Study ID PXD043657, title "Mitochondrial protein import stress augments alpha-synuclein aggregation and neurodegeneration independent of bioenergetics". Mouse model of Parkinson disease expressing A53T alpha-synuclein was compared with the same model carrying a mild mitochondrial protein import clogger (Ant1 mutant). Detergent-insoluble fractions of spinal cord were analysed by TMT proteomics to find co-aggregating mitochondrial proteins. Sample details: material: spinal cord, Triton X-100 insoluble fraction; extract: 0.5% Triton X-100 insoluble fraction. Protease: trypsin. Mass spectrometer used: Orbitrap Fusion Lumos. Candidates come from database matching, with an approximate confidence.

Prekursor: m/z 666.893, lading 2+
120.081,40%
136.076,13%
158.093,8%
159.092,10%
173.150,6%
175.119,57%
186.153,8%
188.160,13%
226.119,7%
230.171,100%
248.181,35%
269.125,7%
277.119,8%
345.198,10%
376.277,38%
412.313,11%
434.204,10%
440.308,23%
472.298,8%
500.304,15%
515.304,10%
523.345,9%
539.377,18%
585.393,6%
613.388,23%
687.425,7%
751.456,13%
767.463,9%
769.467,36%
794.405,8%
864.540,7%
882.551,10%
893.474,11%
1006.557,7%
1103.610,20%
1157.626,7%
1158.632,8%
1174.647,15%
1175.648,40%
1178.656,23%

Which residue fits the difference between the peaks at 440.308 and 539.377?
The distance between the peaks is 99.069, which fits the residue mass of valine (V), 99.068.

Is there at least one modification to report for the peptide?
Modified: yes (a TMT 6/10/11-plex tag on the N-terminus).

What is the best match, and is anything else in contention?
[TMT6plex]-PLVETIFER
P(correct): 0.99

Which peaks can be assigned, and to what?
cleaved tag	230.171
y1	175.119
immonium F	120.081
b5	769.467
b2	440.308
b3	539.377
b5-H2O	751.456
a2	412.313
y7	893.474
y3-NH3	434.204
b6	882.551
y6	794.405
y1-NH3	158.093
b6-H2O	864.540
y8	1006.557

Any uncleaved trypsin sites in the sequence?
Missed sites: 0.

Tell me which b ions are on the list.
b2, b3, b5 and b6.